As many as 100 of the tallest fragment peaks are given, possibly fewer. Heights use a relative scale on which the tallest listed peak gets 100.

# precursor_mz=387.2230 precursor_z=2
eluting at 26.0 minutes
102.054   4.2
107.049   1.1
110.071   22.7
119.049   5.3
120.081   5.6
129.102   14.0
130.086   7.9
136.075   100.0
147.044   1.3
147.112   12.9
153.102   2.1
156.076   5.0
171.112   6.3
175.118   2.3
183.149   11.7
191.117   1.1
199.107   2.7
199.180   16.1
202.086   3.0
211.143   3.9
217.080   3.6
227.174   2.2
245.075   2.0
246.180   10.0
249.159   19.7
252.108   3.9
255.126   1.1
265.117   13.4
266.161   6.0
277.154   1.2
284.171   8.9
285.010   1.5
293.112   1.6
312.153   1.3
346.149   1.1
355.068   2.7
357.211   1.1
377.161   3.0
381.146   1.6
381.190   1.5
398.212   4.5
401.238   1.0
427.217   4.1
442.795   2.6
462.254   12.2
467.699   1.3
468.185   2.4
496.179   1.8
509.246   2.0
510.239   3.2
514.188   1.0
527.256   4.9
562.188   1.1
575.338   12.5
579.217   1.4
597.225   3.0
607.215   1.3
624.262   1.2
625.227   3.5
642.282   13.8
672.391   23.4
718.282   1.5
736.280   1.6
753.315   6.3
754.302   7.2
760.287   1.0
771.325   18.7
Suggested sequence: TPISEVK - very high, 99%
PTMs: none; Chemical formula: C34H60N8O12; Monoisotopic mass: 772.4331 Da; Intensity explained: 24%; From protein: Aspartyl/glutamyl-tRNA(Asn/Gln) amidotransferase subunit B (gatB, A0AA87TEE4); Position in protein: 218-224; Observed mass: 772.431 Da; Order not fixed by the main ion series: S4-E5
Ion assignments:
  102.05 immonium E
  129.10 y1-18
  130.09 y1-17
  147.11 y1
  171.11 a2
  199.11 b2
  246.18 y2
  357.21 y3-18
  462.25 y4
  575.34 y5
  672.39 y6
Probably mixed in: ILYEDENHK, 3+, precursor 387.52. Ions: b2 227.17, y2 284.17, y3 398.21, y4 527.26, y5 642.28, y6 771.33

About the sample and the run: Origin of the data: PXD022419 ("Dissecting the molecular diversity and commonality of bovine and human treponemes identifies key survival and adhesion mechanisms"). Sample details: material: cell pellet. Digestion was done with trypsin. Spectra from Q Exactive.